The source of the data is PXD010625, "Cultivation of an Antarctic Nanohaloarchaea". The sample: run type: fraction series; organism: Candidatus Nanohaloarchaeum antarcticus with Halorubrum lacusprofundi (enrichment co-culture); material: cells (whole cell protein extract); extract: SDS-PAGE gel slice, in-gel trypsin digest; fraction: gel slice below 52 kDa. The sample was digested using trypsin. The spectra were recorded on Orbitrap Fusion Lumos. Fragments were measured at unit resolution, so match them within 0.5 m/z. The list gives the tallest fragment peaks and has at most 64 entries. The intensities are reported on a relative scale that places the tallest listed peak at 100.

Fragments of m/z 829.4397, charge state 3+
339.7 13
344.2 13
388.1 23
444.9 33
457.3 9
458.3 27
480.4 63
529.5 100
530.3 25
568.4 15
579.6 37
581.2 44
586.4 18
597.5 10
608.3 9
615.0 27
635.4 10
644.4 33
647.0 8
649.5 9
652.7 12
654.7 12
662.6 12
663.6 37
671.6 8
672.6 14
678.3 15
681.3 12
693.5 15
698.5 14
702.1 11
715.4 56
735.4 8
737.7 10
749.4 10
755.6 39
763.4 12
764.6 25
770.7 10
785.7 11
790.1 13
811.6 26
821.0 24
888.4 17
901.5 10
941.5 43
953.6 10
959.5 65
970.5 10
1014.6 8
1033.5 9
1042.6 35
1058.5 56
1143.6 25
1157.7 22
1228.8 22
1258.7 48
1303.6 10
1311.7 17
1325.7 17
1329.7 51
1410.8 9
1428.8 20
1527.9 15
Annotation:
mz,ion
458.3,y3 +PWR
529.5,y4 +A
644.4,y5 +D
715.4,y6 +A
941.5,y8 +LI
1042.6,y9 +T
1143.6,y10 +T
1258.7,y11 +D
1329.7,y12 +A
1428.8,y13 +V
1527.9,y14 +V
953.6,y18²⁺
581.2,b6
678.3,b7 +P
339.7,b7²⁺
888.4,b9 +PL
444.9,b9²⁺
959.5,b10 +A
480.4,b10²⁺
1058.5,b11 +V
1157.7,b12 +V
579.6,b12²⁺
1228.8,b13 +A
615.0,b13²⁺
672.6,b14²⁺ +D
344.2,y2-NH3
1311.7,y12-H2O
1410.8,y13-H2O
755.6,y14-H2O²⁺
1325.7,b14-H2O
663.6,b14-H2O²⁺
821.0,b17-H2O²⁺
970.5,b20-H2O²⁺
764.6,y14²⁺ or b16-H2O²⁺
530.3,y4 M+1
Candidates:
1. HSVAADPPLAVVADTTLIADAPWR (very high, 99%)
Molecular formula: C112H176N30O34
Calculated mass: 2485.2965 Da
Error: +0.3 ppm
Cleavages seen: 14 of 23
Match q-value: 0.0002
Measured neutral mass: 2485.297 Da